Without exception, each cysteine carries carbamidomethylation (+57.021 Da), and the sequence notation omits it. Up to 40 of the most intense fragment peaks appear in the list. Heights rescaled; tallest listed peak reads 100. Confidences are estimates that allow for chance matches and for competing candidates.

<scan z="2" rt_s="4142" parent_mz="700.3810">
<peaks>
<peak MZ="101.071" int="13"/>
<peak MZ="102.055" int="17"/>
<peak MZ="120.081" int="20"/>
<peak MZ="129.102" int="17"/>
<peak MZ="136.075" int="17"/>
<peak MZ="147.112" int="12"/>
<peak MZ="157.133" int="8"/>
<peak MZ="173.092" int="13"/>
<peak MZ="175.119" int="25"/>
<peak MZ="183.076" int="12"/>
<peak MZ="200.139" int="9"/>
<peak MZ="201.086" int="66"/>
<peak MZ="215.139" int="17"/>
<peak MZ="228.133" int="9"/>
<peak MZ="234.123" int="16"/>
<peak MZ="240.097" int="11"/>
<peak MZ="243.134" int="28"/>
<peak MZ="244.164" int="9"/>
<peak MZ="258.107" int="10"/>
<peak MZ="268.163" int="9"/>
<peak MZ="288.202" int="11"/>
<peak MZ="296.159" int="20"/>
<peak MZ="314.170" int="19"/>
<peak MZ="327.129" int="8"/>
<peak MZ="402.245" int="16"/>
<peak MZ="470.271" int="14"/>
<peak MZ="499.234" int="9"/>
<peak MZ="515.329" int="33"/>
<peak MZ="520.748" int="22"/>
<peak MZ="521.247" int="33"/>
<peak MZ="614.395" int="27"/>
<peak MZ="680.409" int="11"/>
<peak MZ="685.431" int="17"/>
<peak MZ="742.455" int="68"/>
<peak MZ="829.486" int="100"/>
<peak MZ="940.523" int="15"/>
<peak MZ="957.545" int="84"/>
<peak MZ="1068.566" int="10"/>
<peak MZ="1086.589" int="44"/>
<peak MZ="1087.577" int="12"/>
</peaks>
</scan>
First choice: EALEQSGAVLNIR [99%]
Formula: C59H102N18O21
Theoretical neutral mass: 1398.7467 Da
Intensity explained: 76%
Bond coverage: 11 of 12
Order taken from the database: E1-A2
Assignments: imm(Q) 101.071; a1 102.055; a2 173.092; y1 175.119; b2-H2O 183.076; int LN-CO 200.139; b2 201.086; int LE-CO 215.139; int LN 228.133; int EQ-H2O 240.097; int LE 243.134; int EQ 258.107; y2 288.202; b3-H2O 296.159; b3 314.170; y3 402.245; y9-H2O++ 470.271; y4 515.329; y5 614.395; y6 685.431; y7 742.455; y8 829.486; y9-NH3 940.523; y9 957.545; y10 1086.589

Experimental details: Species sampled: Marchantia polymorpha. Recorded for this sample: run type: fraction series; material: thallus with rhizoids; pooled conditions: Tak-1, Tak-2, Mpfer-1, Mpmri-1; extract: strong cation exchange fractionation; fraction: SCX fraction 5. The proteins were cleaved with trypsin. Recorded with HCD fragmentation (instrument: Q Exactive Plus).